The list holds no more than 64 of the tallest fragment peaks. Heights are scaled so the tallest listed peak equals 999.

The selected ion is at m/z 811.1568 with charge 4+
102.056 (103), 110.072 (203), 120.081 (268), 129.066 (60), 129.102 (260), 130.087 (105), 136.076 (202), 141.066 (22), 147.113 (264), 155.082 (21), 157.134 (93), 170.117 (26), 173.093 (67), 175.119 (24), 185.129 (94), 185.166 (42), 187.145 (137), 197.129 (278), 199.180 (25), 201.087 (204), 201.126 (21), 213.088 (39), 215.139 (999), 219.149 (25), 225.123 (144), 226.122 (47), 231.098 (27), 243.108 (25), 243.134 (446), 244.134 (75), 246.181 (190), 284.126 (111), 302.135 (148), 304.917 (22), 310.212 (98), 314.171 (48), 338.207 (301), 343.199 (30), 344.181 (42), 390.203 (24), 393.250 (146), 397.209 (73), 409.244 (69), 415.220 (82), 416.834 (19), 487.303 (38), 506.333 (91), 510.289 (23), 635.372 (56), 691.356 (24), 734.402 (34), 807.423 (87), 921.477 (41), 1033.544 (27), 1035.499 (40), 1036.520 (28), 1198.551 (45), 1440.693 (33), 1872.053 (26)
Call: ELIAETIVDKYLEFHNQYNNGDEIFVK
Confidence: 0.90
Modifications: none
Explained intensity: 84%
Backbone bonds with an ion: 9 of 26
Taxon: Bacillus subtilis
Precursor neutral mass: 3240.598 Da
Labelled peaks: 102.056 a1; 110.072 H immonium; 120.081 F immonium; 129.102 y1-H2O; 130.087 y1-NH3; 136.076 Y immonium; 147.113 y1; 157.134 internal IA-CO; 173.093 internal AE-CO; 185.129 internal IA; 197.129 y3++; 201.087 internal AE; 213.088 internal ET-H2O; 215.139 a2; 225.123 b2-H2O; 231.098 internal ET; 243.108 internal NQ; 243.134 b2; 246.181 y2; 284.126 internal AET-H2O; 302.135 internal AET; 314.171 internal IAE; 338.207 b3-H2O; 343.199 internal VDK; 344.181 internal ETI; 390.203 internal LEF; 393.250 y3; 409.244 b4-H2O; 415.220 internal IAET; 506.333 y4; 635.372 y5; 807.423 y7; 921.477 y8; 1035.499 y9

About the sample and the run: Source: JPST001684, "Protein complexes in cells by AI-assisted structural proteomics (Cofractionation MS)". Sample species: Bacillus subtilis subsp. subtilis str. 168. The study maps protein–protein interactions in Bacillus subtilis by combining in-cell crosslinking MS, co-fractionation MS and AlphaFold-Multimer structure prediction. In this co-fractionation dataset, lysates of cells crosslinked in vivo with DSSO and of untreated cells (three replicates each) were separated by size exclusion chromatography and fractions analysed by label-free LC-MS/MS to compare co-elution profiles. Sample conditions: strain: 168. Proteolytic enzyme: trypsin. Spectra were acquired on Q Exactive.